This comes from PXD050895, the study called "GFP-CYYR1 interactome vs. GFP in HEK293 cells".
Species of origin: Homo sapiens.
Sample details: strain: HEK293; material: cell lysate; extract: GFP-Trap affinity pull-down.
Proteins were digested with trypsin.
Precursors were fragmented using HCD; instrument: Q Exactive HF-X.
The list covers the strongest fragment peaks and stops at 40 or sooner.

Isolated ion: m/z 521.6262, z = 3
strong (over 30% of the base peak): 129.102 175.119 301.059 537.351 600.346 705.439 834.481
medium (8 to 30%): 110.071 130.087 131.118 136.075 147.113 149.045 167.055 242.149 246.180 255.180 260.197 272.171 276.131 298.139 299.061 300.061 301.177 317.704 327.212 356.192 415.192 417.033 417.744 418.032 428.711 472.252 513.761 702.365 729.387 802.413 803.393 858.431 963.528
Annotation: 600.346 = y(5); 129.102 = y(1)-H2O; 537.351 = b(5); 834.481 = b(8); 705.439 = b(7); 317.704 = b(6)++; 356.192 = y(6)-H2O++; 147.113 = y(1); 729.387 = y(6); 858.431 = y(7); 130.087 = y(1)-NH3; 963.528 = b(9); 298.139 = int(PAE); 417.744 = b(8)++; 327.212 = b(3); 513.761 = y(9)++
Top hit: VARPLPAEEPERAK
Estimated probability: 99%
Molecular formula: C68H115N21O21 | Share of listed intensity explained: 53% | Protein match: DNA (cytosine-5)-methyltransferase 1 (DNMT1, P26358) | Residues: 213-226 | Precursor neutral mass: 1561.857 Da | Stretches of unproven order: V1-R3, P4-L5, P10-A13